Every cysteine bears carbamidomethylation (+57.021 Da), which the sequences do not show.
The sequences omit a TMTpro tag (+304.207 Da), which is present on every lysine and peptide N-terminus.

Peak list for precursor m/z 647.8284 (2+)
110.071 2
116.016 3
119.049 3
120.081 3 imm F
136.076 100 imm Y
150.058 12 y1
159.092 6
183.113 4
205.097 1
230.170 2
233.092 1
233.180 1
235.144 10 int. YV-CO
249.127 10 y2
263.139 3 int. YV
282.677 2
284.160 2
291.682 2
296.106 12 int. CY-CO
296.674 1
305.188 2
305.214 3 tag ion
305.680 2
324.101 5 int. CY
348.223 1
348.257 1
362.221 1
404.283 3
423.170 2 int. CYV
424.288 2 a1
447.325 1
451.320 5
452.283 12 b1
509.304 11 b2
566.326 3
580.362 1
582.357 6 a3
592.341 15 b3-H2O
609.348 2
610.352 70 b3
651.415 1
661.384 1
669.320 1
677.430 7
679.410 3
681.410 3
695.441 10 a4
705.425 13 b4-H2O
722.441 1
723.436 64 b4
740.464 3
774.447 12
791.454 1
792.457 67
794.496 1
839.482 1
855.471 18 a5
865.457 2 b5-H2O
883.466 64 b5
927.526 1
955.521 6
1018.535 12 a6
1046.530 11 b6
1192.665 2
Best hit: FGTICYVM
How sure: confident, 99%
Matched intensity: 74%
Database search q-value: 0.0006
Measured neutral mass: 1293.642 Da

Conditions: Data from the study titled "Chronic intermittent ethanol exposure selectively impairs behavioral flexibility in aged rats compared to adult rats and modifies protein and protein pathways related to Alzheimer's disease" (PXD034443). The sample is from Rattus norvegicus. Recorded for this sample: material: hippocampus; time: aged (70 weeks old at start); tmt mix: ethanol gavage and water gavage rats; fraction: 13. Proteolytic enzyme: trypsin. The experiment used Q Exactive HF as its mass spectrometer.